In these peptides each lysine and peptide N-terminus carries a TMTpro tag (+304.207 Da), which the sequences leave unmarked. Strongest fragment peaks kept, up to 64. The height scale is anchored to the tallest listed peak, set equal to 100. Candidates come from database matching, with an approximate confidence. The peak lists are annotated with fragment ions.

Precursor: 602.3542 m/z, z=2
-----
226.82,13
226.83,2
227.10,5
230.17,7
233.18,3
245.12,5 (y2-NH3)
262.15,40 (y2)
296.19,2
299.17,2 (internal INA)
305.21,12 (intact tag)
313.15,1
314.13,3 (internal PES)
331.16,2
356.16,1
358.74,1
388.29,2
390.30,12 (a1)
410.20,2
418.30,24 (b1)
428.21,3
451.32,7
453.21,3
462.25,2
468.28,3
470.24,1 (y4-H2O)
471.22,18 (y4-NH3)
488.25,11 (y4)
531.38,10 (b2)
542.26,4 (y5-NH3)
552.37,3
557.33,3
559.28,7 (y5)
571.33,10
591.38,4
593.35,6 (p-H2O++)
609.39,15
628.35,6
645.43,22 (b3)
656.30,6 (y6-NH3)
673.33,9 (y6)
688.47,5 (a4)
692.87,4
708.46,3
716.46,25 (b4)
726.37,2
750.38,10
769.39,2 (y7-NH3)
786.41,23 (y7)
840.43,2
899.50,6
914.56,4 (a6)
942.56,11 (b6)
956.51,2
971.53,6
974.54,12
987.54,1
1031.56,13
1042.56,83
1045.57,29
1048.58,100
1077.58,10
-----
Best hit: IINAPESR
Reliability: 99%
Other possibilities: none found
PTMs: only the fixed ones
Chemical formula: C46[13C]7H91N13[15N]2O16
Monoisotopic mass: 1202.6944 Da
Intensity explained: 41%
Protein: Type 2 DNA topoisomerase 6 subunit B (top6B, Q6MJB6)
Neutral mass: 1202.694 Da

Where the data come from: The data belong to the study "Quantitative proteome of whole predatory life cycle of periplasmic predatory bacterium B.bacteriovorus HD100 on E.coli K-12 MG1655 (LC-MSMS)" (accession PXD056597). The sample is from Bdellovibrio bacteriovorus HD100. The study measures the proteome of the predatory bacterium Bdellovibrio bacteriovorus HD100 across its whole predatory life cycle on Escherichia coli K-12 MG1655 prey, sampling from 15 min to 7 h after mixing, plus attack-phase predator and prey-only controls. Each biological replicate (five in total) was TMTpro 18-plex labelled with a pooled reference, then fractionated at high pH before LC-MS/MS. Sample details: strain: HD100 and K-12 MG1655; material: cell pellet; genotype: wild type; medium: Ca/HEPES buffer. Digestion enzyme: trypsin. Instrument of acquisition: Orbitrap Fusion Lumos.